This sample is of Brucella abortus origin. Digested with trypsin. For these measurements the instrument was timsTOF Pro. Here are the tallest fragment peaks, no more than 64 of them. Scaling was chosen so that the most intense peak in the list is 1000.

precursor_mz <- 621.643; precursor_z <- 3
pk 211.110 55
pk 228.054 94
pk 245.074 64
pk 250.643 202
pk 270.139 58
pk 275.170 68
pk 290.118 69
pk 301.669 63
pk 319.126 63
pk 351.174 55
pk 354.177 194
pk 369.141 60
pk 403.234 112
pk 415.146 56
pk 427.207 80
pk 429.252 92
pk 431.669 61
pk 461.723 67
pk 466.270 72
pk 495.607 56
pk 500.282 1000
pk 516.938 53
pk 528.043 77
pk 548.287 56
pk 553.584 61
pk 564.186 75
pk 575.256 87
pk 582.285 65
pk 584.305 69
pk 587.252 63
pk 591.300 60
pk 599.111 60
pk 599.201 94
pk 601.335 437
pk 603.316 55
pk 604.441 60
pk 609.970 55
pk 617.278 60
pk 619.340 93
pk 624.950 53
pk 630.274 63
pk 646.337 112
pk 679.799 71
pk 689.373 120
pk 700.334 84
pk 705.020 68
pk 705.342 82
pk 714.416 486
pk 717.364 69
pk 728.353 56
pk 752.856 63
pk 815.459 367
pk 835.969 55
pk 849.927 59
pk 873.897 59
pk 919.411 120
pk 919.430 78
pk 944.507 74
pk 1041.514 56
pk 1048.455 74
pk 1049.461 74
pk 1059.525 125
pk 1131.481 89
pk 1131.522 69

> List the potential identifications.
LNLSSMASDETLTPQQK
Probability correct: 0.99

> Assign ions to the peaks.
* 275.170 = y2+
* 403.234 = y3+
* 500.282 = y4+
* 250.643 = y4++
* 601.335 = y5+
* 714.416 = y6+
* 815.459 = y7+
* 944.507 = y8+
* 1059.525 = y9+
* 717.364 = b7+
* 919.411 = b9+
* 1048.455 = b10+
* 584.305 = y5-NH3+
* 1041.514 = y9-H2O+
* 752.856 = y14-H2O++
* 211.110 = b2-NH3+
* 700.334 = b7-NH3+
* 1131.481 = b11-H2O+
* 290.118 = internal SMA
* 354.177 = internal PQQ
* 1049.461 = b10+ M+1

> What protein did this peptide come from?
Alkyl hydroperoxide reductase AhpD (ahpD, Q578J2), residues 19 to 35.

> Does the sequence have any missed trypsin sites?
Missed cleavages: none.